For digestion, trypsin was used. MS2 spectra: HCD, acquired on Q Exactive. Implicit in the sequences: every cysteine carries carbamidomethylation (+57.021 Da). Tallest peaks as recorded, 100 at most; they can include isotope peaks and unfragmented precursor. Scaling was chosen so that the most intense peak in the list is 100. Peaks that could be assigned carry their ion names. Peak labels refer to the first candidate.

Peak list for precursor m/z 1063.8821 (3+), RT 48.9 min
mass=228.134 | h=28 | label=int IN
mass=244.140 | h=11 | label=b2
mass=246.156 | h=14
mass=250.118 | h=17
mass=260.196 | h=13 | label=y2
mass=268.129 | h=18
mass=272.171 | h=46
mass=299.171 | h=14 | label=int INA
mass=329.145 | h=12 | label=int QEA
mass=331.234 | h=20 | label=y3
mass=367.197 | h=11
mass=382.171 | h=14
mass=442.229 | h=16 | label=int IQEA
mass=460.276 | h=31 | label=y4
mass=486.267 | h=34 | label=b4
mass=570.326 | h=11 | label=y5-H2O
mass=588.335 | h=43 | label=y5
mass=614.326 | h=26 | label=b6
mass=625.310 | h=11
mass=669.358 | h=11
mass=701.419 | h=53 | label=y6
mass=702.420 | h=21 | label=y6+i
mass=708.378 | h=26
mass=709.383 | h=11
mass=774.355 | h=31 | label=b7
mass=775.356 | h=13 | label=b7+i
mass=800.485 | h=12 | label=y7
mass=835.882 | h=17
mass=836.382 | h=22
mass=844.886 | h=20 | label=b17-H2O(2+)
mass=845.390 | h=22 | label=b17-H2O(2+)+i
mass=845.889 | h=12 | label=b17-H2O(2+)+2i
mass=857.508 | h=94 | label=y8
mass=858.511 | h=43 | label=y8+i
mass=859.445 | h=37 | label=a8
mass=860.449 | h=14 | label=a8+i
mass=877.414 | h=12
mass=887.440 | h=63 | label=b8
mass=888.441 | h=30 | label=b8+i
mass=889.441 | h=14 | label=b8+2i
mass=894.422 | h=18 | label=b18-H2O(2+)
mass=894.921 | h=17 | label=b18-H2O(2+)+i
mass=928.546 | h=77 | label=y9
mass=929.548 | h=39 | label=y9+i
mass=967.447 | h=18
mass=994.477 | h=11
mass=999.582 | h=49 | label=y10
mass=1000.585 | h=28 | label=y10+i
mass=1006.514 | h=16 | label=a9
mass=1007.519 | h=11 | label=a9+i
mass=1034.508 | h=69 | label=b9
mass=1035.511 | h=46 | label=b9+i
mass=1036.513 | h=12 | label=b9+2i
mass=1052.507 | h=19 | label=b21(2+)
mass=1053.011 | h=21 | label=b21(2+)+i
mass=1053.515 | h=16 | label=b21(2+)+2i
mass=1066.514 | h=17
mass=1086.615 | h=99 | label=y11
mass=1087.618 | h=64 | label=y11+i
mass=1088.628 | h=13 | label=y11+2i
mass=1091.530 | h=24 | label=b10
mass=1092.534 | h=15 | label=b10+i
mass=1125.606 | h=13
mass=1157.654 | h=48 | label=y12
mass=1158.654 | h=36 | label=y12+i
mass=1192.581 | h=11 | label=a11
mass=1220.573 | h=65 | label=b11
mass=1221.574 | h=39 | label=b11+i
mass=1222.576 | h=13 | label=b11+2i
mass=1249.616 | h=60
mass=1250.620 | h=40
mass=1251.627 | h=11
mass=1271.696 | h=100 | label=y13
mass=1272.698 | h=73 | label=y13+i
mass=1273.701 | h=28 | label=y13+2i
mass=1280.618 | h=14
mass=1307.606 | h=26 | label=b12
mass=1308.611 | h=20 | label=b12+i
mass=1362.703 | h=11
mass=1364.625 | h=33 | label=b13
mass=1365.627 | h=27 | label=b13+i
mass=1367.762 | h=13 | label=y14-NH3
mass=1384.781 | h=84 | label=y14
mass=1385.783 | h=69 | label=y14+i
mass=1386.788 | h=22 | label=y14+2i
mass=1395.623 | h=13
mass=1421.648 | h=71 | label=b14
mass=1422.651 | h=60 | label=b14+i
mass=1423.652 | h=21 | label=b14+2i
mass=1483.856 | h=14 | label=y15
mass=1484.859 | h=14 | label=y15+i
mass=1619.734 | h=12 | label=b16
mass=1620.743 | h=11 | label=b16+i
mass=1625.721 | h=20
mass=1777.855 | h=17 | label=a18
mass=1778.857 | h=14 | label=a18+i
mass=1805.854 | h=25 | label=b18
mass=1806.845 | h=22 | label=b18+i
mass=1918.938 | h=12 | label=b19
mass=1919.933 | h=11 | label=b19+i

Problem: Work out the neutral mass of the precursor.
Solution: The expression (m/z − 1.00728) × 3 evaluates to 3188.624 Da.

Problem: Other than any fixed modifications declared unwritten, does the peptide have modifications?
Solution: Yes. To be listed: deamidation on Q11.

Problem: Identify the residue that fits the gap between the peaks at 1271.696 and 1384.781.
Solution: The difference is 113.085, which corresponds to leucine or isoleucine (L/I), residue mass 113.084.

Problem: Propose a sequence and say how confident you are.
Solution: {"SRLEGACIFGQ(+0.98)SGGPTSVINASAAGVIQEALK": 0.99}